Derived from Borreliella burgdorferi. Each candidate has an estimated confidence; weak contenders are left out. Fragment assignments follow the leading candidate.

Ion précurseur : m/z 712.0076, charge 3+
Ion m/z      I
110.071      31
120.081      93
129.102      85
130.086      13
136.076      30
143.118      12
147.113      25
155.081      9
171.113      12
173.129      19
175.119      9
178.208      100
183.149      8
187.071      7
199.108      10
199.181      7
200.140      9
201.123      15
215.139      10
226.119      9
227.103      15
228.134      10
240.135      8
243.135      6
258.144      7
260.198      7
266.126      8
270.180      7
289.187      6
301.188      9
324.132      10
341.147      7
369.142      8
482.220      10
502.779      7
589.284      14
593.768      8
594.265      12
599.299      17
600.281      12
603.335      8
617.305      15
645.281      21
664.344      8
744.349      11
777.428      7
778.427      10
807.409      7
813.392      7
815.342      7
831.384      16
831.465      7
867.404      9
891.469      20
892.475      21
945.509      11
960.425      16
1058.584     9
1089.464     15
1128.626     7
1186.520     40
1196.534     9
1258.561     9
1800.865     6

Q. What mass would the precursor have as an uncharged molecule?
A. That works out to 2133.001 Da: (m/z − 1.00728) × 3.

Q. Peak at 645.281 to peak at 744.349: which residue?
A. The residue matching the gap of 99.068 is valine (V), residue mass 99.068.

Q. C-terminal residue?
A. That is arginine (R).

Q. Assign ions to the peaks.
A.
y1	175.119
y3	482.220
y4	645.281
y5	744.349
y6	831.384
y7	960.425
y8	1089.464
y9	1186.520
y9++	593.768
b5	617.305
b5-H2O	599.299
b5-NH3	600.281
imm F	120.081
imm Y	136.076

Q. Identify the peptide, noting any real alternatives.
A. QIFNNIFAPEESVYFC[+57.0215]R 0.99

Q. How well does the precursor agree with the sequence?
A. Theoretical m/z = 712.0069, thus error = +0.9 ppm.

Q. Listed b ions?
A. b5.

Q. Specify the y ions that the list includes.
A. y1, y3, y4, y5, y6, y7, y8 and y9.

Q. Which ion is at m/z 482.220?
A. Ion: y3. m/z: 482.220. Corresponds to the last 3 residues (FCR), charge 1+.